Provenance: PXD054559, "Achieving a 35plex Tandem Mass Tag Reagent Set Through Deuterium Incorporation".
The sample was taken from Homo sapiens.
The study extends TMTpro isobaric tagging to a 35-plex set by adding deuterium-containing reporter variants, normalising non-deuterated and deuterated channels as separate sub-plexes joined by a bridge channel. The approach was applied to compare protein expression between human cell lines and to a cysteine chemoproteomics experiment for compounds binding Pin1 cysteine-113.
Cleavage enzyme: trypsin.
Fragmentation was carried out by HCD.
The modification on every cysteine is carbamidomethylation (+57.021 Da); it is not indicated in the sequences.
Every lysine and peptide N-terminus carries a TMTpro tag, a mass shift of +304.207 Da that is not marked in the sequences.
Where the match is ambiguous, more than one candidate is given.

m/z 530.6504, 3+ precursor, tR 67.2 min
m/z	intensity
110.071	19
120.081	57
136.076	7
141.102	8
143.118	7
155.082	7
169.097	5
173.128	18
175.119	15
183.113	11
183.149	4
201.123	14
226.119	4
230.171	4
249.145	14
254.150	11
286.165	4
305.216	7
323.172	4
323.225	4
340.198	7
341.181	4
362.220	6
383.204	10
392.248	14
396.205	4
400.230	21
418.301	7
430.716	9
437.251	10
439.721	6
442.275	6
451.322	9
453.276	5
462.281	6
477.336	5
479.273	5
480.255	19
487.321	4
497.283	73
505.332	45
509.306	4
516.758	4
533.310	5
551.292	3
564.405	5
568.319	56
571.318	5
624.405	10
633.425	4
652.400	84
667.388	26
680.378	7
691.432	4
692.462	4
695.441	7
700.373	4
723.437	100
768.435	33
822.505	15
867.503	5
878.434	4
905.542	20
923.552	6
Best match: SLFAVTVAPPGAR (confidence 99%)
Modifications: only the fixed ones; Chemical formula: C67[13C]7H121N17[15N]2O19; Calculated monoisotopic mass: 1588.9262 Da; Share of listed intensity explained: 79%; Bond coverage: 10 of 12; Measured neutral mass: 1588.929 Da
Matched peaks: 175.119 -> y1, 400.230 -> y4, 497.283 -> y5, 249.145 -> y5 2+, 568.319 -> y6, 667.388 -> y7, 768.435 -> y8, 867.503 -> y9, 392.248 -> b1, 505.332 -> b2, 652.400 -> b3, 723.437 -> b4, 822.505 -> b5, 923.552 -> b6, 383.204 -> y4-NH3, 480.255 -> y5-NH3, 551.292 -> y6-NH3, 487.321 -> b2-H2O, 905.542 -> b6-H2O, 477.336 -> a2, 624.405 -> a3, 695.441 -> a4, 141.102 -> int. AP-CO, 155.082 -> int. PG, 169.097 -> int. AP, 173.128 -> int. VT-CO, 183.113 -> int. VT-H2O, 201.123 -> int. VT, 226.119 -> int. PGA, 323.172 -> int. APPG, 120.081 -> imm(F), 305.216 -> cleaved tag